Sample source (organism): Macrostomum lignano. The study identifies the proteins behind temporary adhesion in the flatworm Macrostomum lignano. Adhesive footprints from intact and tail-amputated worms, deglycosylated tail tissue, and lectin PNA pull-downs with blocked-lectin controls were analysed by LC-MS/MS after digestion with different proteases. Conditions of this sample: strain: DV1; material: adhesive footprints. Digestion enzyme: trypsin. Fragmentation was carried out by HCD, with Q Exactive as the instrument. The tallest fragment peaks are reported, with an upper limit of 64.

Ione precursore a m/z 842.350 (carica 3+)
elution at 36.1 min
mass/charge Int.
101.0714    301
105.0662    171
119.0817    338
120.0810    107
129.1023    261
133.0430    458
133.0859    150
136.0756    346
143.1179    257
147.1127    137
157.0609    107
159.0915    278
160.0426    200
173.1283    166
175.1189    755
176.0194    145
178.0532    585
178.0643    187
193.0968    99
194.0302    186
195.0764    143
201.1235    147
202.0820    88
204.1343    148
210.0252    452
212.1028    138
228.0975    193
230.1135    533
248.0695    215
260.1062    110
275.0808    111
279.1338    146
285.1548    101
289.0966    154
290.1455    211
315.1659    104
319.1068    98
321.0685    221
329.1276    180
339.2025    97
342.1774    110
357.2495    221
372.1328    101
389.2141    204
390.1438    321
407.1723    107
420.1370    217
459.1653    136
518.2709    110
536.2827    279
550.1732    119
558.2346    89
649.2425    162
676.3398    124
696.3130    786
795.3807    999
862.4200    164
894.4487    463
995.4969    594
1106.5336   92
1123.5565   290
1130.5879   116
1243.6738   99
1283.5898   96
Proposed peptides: {"TQC[+57.0215]C[+57.0215]VGYDGSNC[+57.0215]QTVVC[+57.0215]FVDR": "99%"}
Monoisotopic mass: 2524.0240 Da; Matched intensity: 59%; Backbone bonds with an ion: 14 of 20; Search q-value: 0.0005; Residues whose order the peaks leave open: T1-Q2, G6-N11
Fragment ions:
* 101.0714 = immonium Q
* 120.0810 = immonium F
* 133.0430 = immonium C(cam)
* 136.0756 = immonium Y
* 173.1283 = internal-TV-CO
* 175.1189 = y1
* 201.1235 = internal-TV
* 202.0820 = internal-SN
* 212.1028 = b2-H2O
* 230.1135 = b2
* 260.1062 = internal-C[+57.0215]V
* 275.0808 = internal-NC[+57.0215]
* 289.0966 = internal-QC[+57.0215]
* 290.1455 = y2
* 321.0685 = internal-C[+57.0215]C[+57.0215]
* 372.1328 = b3-H2O
* 389.2141 = y3
* 390.1438 = b3
* 407.1723 = internal-VC[+57.0215]F
* 420.1370 = internal-C[+57.0215]C[+57.0215]V
* 518.2709 = y4-H2O
* 536.2827 = y4
* 550.1732 = b4
* 649.2425 = b5
* 696.3130 = y5
* 795.3807 = y6
* 894.4487 = y7
* 995.4969 = y8
* 1106.5336 = y9-NH3
* 1123.5565 = y9
* 1283.5898 = y10